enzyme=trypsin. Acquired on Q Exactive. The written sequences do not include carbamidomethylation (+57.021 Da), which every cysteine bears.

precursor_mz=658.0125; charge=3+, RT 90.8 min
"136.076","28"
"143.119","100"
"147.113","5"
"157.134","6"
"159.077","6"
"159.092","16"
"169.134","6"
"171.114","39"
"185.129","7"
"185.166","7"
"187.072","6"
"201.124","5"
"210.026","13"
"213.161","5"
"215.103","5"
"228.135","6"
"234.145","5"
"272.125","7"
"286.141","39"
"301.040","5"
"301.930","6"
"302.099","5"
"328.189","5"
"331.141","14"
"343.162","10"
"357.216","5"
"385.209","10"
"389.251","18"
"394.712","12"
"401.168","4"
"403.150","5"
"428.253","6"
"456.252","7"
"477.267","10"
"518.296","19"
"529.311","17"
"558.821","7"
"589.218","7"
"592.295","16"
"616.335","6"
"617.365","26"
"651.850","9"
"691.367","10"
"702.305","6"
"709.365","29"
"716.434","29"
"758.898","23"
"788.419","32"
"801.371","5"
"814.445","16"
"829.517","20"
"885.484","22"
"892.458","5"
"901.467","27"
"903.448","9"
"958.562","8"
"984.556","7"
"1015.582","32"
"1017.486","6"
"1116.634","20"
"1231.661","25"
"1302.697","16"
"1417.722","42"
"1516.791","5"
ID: AVGDLVDADTGEIVVEGGKK (prob. 99%)
Intensity explained: 69%
Observed mass: 1971.016 Da
Fragment annotation: 147.113: y1, 389.251: y4, 518.296: y5, 617.365: y6, 716.434: y7, 829.517: y8, 958.562: y9, 1015.582: y10, 1116.634: y11, 558.821: y11(2+), 1231.661: y12, 616.335: y12(2+), 1302.697: y13, 651.850: y13(2+), 1417.722: y14, 709.365: y14(2+), 1516.791: y15, 758.898: y15(2+), 901.467: y18(2+), 171.114: b2, 228.135: b3, 343.162: b4, 456.252: b5, 892.458: y18-H2O(2+), 143.119: a2, 428.253: a5, 159.077: int TG, 185.166: int LV-CO, 187.072: int DA, 213.161: int LV, 215.103: int VD, 272.125: int VGD, 286.141: int GDL, 302.099: int DAD, 328.189: int DLV, 385.209: int VGDL, 401.168: int VDAD, 403.150: int DADT